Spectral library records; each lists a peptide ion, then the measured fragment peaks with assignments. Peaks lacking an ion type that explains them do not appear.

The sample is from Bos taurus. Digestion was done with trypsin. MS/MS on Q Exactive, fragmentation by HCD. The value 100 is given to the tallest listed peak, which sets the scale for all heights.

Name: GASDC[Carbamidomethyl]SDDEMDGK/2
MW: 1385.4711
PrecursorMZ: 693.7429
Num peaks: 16
198.09 19 b3-H2O
204.14 28 y2
216.10 41 b3
313.11 13 b4-H2O
319.16 37 y3
331.13 13 b4
363.10 17 int(SDC[Carbamidomethyl])
450.20 28 y4
491.15 15 b5
528.69 26 y9(2+)
684.73 15 prec-H2O(2+)
809.30 39 y7
896.33 100 y8
1056.36 65 y9
1171.38 43 y10
1258.41 18 y11
ID confidence: secure

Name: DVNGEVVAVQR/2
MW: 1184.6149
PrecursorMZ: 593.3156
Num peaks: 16
175.12 19 y1
187.11 100 a2
215.10 29 b2
301.11 24 int(NGE)
303.18 19 y2
329.15 8 b3
400.18 7 int(VNGE)
402.25 15 y3
473.28 49 y4
515.21 9 b5
572.35 78 y5
671.42 66 y6
800.46 21 y7
857.49 45 y8
954.50 17 y9-NH3
971.53 50 y9
ID confidence: secure